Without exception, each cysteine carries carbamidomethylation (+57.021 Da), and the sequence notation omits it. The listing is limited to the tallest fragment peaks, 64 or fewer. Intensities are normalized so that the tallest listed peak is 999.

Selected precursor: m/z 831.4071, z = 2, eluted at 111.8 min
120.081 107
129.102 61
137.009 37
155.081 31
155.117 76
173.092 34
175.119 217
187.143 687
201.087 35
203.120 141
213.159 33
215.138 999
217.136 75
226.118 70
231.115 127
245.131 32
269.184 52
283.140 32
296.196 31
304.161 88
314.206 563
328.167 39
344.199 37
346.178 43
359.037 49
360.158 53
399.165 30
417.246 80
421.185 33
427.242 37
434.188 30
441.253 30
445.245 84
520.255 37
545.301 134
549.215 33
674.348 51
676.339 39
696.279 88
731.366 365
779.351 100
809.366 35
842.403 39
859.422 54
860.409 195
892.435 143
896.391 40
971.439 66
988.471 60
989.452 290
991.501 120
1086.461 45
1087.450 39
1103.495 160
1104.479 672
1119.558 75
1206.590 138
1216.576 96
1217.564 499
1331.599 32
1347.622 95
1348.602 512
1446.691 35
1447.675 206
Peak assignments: 215.138 b2, 187.143 a2, 1104.479 y9, 314.206 b3, 1348.602 y11, 1217.564 y10, 731.366 y6, 989.452 y8, 175.119 y1, 1447.675 y12, 860.409 y7, 203.120 int. VM-CO, 545.301 y4, 231.115 int. VM, 304.161 y2, 445.245 b4, 417.246 y3, 217.136 int. ML-CO, 971.439 b9-NH3, 988.471 b9, 360.158 int. MLD, 674.348 y5, 1086.461 y9-H2O, 842.403 y7-H2O, 1087.450 y9-NH3, 344.199 int. LVM, 213.159 int. LV, 245.131 int. ML, 296.196 b3-H2O
Leading candidate: TLVMLDEQ(deam)GEQLER 0.99
Mods: deamidation on Q8
Monoisotopic mass: 1660.7978 Da
Mass error: +1.1 ppm
Matched intensity: 75%
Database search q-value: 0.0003
Measured neutral mass: 1660.800 Da
Residues the ladder does not order: T1-L2

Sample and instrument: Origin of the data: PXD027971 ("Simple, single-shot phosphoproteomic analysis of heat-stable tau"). The study covers Macaca mulatta and Rattus norvegicus. Heat-stable (boiled, high salt, beta-mercaptoethanol) brain lysate; DTT or TCEP reduction, iodoacetamide alkylation, trypsin digestion, C18 desalting; total or TiO2-enriched phosphopeptides; nanoAcquity C18 140 min gradient, Q Exactive Plus, top-20 DDA HCD. Experimental condition: material: dorsolateral prefrontal cortex; time: 25.3 years of age; age group: aged; extract: heat-stable fraction, total lysate (unenriched). The enzyme used for digestion was trypsin.